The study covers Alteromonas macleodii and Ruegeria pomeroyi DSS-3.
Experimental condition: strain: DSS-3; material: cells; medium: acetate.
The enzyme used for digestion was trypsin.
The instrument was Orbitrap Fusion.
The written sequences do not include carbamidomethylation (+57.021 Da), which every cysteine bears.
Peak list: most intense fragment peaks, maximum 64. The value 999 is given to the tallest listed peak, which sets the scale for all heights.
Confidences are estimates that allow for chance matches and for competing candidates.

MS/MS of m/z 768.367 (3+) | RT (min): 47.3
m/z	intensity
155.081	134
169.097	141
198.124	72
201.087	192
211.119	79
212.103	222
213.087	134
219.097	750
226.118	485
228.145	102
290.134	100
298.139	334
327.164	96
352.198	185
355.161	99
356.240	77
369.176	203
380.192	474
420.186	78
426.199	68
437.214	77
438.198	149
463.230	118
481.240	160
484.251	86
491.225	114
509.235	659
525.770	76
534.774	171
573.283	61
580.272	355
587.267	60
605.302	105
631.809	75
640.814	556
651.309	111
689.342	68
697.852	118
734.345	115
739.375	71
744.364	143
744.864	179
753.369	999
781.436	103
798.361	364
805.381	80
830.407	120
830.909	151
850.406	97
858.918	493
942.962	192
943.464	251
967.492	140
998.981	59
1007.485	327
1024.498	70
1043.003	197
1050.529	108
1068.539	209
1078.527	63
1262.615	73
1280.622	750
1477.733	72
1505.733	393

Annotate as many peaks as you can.
ion	m/z
y2 +AE	219.097
y3 +A	290.134
y6 +PAE	587.267
y9 +PGG	798.361
b2 +AR	228.145
b3 +K	356.240
b8	781.436
b10 +GE	967.492
b10++	484.251
b11 +T	1068.539
b11++	534.774
b13 +PD	1280.622
b13++	640.814
b14++ +P	689.342
b15 +Q	1505.733
b15++	753.369
b17++ +PG	830.407
b18++ +G	858.918
b20++ +PA	942.962
b21++ +E	1007.485
b22++ +A	1043.003
b23++ +A	1078.527
y2-H2O	201.087
b2-NH3	211.119
b11-H2O	1050.529
b11-H2O++	525.770
b13-H2O	1262.615
b13-H2O++	631.809
b15-H2O++	744.364
b18-NH3++	850.406
a15	1477.733
PG internal	155.081
PA internal	169.097
PQ-CO internal	198.124
PGG internal	212.103
PD internal	213.087
PQ internal	226.118
PAE internal	298.139
GPAE internal	355.161
PAEA internal	369.176
PQPG internal	380.192
PAAGE internal	426.199
PQPGG internal	437.214
PDPQ internal	438.198
PGGPAE internal	509.235
b15-H2O++ isotope	744.864
b17++ isotope	830.909
b20++ isotope	943.464

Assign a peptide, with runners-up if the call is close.
ARKPAAGEGETPDPQPGGPAEAAE - 99%